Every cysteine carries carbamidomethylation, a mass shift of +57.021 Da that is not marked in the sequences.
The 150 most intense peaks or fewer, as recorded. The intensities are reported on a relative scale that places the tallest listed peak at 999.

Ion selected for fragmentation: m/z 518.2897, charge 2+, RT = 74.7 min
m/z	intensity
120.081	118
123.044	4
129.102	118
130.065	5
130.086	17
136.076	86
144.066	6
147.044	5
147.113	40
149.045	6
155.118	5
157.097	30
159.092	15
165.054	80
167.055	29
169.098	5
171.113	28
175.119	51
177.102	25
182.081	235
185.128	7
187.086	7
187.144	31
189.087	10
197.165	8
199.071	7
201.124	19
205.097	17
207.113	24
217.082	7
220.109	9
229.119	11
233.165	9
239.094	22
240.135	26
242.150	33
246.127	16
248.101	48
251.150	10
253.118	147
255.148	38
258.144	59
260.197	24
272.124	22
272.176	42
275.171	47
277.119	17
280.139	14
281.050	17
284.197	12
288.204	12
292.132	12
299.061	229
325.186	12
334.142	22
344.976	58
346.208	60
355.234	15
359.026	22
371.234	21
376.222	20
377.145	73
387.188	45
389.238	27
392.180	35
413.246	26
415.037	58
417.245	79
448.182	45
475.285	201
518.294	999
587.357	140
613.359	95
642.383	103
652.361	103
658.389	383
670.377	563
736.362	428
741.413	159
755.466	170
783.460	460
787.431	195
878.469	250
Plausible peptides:
1. KEELIGIAY, near certain
Formula: C48H78N10O15 | Bond coverage: 6 of 8 | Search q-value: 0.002 | Organism: Homo sapiens | Precursor neutral mass: 1034.565 Da | Termini: one end was not made by the enzyme | Residues whose order the peaks leave open: K1-E2
Peak labels: 136.076 (imm Y), 182.081 (y1), 240.135 (b2-H2O), 242.150 (int(GIA)), 253.118 (y2), 258.144 (b2), 284.197 (int(LIG)), 355.234 (int(IGIA)), 387.188 (b3), 613.359 (b5), 642.383 (a6), 652.361 (b6-H2O), 670.377 (b6), 755.466 (a7), 783.460 (b7)

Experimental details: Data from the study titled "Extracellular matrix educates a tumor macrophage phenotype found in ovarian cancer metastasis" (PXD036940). The sample was obtained from Homo sapiens. Sample conditions: clinical group: ovarian cancer metastasis; extract: ECM enrichment, urea solubilization, trypsin digest. Peptides were produced with trypsin as the protease. For these measurements the instrument was Q Exactive.